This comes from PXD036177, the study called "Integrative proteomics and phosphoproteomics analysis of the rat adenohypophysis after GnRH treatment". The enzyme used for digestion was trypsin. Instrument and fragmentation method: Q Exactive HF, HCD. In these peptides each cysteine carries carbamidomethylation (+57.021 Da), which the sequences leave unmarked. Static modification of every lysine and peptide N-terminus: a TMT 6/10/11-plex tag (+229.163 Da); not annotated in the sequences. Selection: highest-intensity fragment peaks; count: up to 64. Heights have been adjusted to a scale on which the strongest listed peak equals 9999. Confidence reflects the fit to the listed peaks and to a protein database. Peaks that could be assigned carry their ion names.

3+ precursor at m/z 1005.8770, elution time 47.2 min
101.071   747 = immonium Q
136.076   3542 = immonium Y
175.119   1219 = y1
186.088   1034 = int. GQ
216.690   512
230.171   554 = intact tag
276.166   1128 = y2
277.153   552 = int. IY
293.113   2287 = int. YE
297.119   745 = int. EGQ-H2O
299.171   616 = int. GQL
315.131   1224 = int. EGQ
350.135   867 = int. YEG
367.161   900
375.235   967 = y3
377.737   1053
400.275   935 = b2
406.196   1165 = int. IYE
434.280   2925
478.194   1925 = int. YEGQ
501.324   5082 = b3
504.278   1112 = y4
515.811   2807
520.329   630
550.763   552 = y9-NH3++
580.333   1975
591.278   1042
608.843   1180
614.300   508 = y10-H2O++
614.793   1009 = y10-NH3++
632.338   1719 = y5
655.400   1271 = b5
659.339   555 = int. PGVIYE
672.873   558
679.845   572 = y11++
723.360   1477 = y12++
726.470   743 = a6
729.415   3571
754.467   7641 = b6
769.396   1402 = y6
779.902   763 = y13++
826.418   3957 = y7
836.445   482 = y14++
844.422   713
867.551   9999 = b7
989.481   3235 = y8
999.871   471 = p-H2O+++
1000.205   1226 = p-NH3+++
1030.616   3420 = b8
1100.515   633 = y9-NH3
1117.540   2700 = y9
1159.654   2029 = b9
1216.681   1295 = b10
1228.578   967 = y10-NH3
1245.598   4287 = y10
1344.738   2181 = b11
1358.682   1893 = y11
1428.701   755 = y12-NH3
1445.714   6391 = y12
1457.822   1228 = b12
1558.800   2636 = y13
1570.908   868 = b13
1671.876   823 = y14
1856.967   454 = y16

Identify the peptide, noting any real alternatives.
GLTPGVIYEGQLISIQQYGHQEVTR, 99%